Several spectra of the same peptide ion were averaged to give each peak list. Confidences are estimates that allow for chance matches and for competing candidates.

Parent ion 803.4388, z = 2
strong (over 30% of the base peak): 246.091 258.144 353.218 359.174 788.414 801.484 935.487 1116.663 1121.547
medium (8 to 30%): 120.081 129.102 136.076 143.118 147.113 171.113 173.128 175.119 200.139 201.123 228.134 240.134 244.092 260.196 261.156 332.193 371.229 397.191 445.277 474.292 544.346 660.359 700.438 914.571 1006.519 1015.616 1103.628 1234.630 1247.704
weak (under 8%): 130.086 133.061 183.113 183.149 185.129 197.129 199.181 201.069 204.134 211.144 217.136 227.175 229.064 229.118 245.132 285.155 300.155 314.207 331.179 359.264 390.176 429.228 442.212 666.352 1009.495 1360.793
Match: MNLMTTITGVVLAGGK - 99%
Chemical formula: C69H124N18O21S2 | Bond coverage: 13 of 15 | Source protein: Molybdenum cofactor guanylyltransferase (mobA, P32173) | Protein's organism: Escherichia coli | Order taken from the database: M1-N2, G9-V10
Matched peaks: y1 147.113; y2 204.134; y3 261.156; y4 332.193; y5 445.277; y6 544.346; y8 700.438; y9 801.484; y10 914.571; y11 1015.616; y12 1116.663; y13 1247.704; y14 1360.793; b2 246.091; b3 359.174; y1-H2O 129.102; y1-NH3 130.086; b2-NH3 229.064; a3 331.179; internal LA 185.129; internal NL-CO 200.139; internal LM-CO 217.136; internal NL 228.134; internal TGV-H2O 240.134; internal LM 245.132; internal TGV 258.144; internal ITGV 371.229

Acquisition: This one is from Escherichia coli. Ions fragmented via HCD.